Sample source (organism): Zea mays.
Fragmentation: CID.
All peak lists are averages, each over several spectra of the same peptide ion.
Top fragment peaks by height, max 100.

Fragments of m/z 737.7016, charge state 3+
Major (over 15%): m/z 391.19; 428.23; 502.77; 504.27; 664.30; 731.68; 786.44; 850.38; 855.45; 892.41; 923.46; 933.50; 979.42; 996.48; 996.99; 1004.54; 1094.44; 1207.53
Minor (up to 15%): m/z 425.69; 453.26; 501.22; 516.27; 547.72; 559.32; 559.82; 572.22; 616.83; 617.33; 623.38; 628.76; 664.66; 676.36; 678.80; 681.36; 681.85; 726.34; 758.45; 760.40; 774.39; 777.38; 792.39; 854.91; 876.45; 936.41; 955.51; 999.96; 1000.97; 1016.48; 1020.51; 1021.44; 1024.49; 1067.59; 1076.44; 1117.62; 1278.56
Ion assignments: 391.19 [y3 +TDR] | 504.27 [y4 +L] | 664.30 [y5 +C(cam)] | 850.38 [y6 +W] | 425.69 [y6^2] | 979.42 [y7 +E] | 1094.44 [y8 +D] | 547.72 [y8^2] | 1207.53 [y9 +L] | 1278.56 [y10 +A] | 999.96 [y16^2] | 623.38 [b6] | 786.44 [b7 +Y] | 933.50 [b8 +F] | 1004.54 [b9 +A] | 502.77 [b9^2] | 1117.62 [b10 +L] | 559.32 [b10^2] | 616.83 [b11^2 +D] | 681.36 [b12^2 +E] | 774.39 [b13^2 +W] | 1076.44 [y8-18] | 758.45 [a7] | 731.68 [prec-18^3] | 617.33 [b11^2 13C]
Peptide: VLKPGQYFALDEWC(cam)LTDR
Confidence: confident, 99%
Mods: carbamidomethylation on C14
Share of listed intensity explained: 60%
Residues whose order the peaks leave open: V1-L2, K3-Q6, T16-R18